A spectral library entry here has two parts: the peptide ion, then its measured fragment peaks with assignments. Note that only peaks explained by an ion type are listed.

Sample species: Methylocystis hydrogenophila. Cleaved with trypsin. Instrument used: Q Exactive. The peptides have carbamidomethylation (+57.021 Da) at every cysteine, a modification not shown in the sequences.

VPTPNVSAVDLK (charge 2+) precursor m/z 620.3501
[
86.097 (151) [immonium L/I]
87.056 (34) [immonium N]
129.102 (249) [y1-H2O]
130.086 (106) [y1-NH3]
131.082 (147) [SA-CO internal]
147.113 (319) [y1]
159.076 (135) [SA internal]
169.134 (297) [a2]
171.113 (315) [AV internal]
181.098 (45) [PT-H2O internal]
197.129 (400) [b2]
199.108 (470) [PT internal]
212.103 (113) [PN internal]
229.119 (44) [DL internal]
242.186 (61) [y2-H2O]
260.197 (673) [y2]
298.176 (276) [b3]
311.172 (111) [PNV internal]
375.223 (73) [y3]
469.241 (47) [PNVSA internal]
471.766 (890) [y9^2]
474.294 (60) [y4]
509.273 (58) [b5]
513.285 (193) [y10-H2O^2]
522.289 (182) [y10^2]
545.331 (54) [y5]
561.810 (66) [y11-H2O^2]
568.310 (49) [PNVSAV internal]
570.817 (263) [y11^2]
611.842 (43) [precursor-NH3^2]
632.362 (240) [y6]
731.431 (130) [y7]
845.471 (164) [y8]
942.525 (999) [y9]
980.503 (287) [b10]
1043.572 (323) [y10]
1140.624 (99) [y11]
]
Estimated confidence: 99%